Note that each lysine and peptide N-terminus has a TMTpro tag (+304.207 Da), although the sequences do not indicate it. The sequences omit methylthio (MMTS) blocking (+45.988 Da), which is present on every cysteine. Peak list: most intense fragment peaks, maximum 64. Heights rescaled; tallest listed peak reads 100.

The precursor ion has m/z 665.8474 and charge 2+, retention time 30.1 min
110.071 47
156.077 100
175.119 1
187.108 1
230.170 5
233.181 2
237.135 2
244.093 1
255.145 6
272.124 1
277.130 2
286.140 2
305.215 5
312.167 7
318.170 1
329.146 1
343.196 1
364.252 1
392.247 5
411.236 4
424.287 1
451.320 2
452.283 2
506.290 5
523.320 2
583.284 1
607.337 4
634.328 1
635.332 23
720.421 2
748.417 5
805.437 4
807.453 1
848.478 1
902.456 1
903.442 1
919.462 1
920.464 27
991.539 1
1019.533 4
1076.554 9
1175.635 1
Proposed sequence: SNELGDVGVH
Certainty: 99%
Matched intensity: 91%; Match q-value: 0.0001; Protein match: Ribonuclease inhibitor (RNH1, P13489); Position in protein: 65-74; Organism: Homo sapiens; Measured neutral mass: 1329.680 Da; Cleavage: one end was not made by the enzyme
Identified fragments:
  110.071 imm(H)
  156.077 y(1)
  237.135 y(2)-H2O
  244.093 int NE
  255.145 y(2)
  272.124 int GDV
  286.140 int LGD
  305.215 intact tag
  312.167 y(3)
  329.146 int GDVG
  364.252 a(1)
  392.247 b(1)
  411.236 y(4)
  506.290 b(2)
  583.284 y(6)
  607.337 a(3)
  635.332 b(3)
  720.421 a(4)
  748.417 b(4)
  805.437 b(5)
  902.456 b(6)-H2O
  903.442 b(6)-NH3
  920.464 b(6)
  991.539 a(7)
  1019.533 b(7)
  1076.554 b(8)

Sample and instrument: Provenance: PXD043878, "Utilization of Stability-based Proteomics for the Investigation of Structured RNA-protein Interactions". The biological source of the sample is Homo sapiens. The peptides result from digestion with trypsin. Spectra were recorded on Orbitrap Exploris 480 using HCD fragmentation.